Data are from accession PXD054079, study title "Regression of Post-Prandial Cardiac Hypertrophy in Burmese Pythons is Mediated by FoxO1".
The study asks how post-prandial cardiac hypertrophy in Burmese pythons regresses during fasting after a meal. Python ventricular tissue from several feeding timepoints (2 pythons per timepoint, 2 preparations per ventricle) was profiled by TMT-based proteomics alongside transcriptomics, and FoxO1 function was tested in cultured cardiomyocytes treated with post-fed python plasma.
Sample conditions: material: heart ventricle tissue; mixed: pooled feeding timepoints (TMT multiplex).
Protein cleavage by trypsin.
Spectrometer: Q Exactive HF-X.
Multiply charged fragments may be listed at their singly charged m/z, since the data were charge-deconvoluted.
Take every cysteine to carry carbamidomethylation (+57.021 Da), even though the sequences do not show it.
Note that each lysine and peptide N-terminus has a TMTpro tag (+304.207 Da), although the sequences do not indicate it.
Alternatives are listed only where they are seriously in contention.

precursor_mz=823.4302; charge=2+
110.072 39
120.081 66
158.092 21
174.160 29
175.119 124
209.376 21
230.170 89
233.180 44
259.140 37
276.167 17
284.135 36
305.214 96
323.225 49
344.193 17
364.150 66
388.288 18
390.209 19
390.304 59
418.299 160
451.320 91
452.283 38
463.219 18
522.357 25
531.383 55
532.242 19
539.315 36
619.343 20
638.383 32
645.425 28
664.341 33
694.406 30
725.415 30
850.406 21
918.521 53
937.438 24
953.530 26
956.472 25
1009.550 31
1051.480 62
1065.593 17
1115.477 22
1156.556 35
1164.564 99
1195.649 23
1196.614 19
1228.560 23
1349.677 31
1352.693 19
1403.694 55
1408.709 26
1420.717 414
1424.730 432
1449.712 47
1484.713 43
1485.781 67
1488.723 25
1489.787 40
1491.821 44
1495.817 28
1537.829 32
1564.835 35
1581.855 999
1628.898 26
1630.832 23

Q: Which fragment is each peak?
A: F immonium (120.081), y1-17 (158.092), y1 (175.119), y2-17 (259.140), y2 (276.167), intact tag (305.214), a1 (390.304), b1 (418.299), b2 (531.383), b3 (645.425), y6-64 (664.341), y8-64 (850.406), b6 (918.521), y9-64 (937.438), y10-64 (1051.480), b7 (1065.593), y10 (1115.477), y11-64 (1164.564), y11 (1228.560), b10-18 (1352.693)

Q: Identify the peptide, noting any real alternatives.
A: LINSGEFTGM[+15.9949]TR (0.99)